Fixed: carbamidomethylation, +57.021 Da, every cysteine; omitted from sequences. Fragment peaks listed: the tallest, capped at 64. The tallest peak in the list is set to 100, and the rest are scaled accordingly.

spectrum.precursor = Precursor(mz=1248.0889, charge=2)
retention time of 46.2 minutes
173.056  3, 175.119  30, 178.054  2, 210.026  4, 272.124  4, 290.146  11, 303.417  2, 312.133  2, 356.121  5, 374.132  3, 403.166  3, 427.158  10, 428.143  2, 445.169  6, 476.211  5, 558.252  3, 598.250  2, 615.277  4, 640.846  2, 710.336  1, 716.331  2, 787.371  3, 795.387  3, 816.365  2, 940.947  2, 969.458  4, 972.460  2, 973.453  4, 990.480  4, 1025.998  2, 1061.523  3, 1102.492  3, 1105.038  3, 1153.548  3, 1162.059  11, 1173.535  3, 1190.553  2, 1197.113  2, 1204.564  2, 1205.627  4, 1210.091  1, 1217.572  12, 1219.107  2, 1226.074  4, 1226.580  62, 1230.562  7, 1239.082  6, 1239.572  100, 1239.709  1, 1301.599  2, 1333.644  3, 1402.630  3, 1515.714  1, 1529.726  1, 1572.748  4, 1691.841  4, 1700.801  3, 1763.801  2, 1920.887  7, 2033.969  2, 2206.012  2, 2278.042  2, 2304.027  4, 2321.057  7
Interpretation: [Carbamyl]-ENSAIGYQGLTQAEWATRGEDR (0.90)
Chemical formula: C104H159N33O39
Calculated mass: 2494.1473 Da
Matched intensity: 68%
Bond coverage: 13 of 21
Species: Candidatus Nitrospira
Annotation: b1+ = 173.056; y1+ = 175.119; y2+ = 290.146; b3-H2O+ = 356.121; b3+ = 374.132; b4-H2O+ = 427.158; b4-NH3+ = 428.143; b4+ = 445.169; y4+ = 476.211; b5+ = 558.252; b6-NH3+ = 598.250; b6+ = 615.277; y12++ = 710.336; y6-NH3+ = 716.331; y7-NH3+ = 787.371; y14++ = 795.387; y16++ = 940.947; y17++ = 969.458; y8-H2O+ = 972.460; y8-NH3+ = 973.453; y8+ = 990.480; y18++ = 1025.998; y19++ = 1061.523; y9-NH3+ = 1102.492; y20++ = 1105.038; y21-NH3++ = 1153.548; y21++ = 1162.059; y10-NH3+ = 1173.535; y10+ = 1190.553; precursor-H2O++ = 1239.082; precursor-NH3++ = 1239.572; y11-NH3+ = 1301.599; y12-NH3+ = 1402.630; y13-NH3+ = 1515.714; y14-NH3+ = 1572.748; y15-NH3+ = 1700.801; y17-NH3+ = 1920.887; y18-NH3+ = 2033.969; b20+ = 2206.012; b21-NH3+ = 2304.027; b21+ = 2321.057

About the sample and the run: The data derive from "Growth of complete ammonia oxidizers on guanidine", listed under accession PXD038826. Species: Candidatus Nitrospira inopinata. Protease for the digest: trypsin. Run on Q Exactive HF, fragmented with HCD.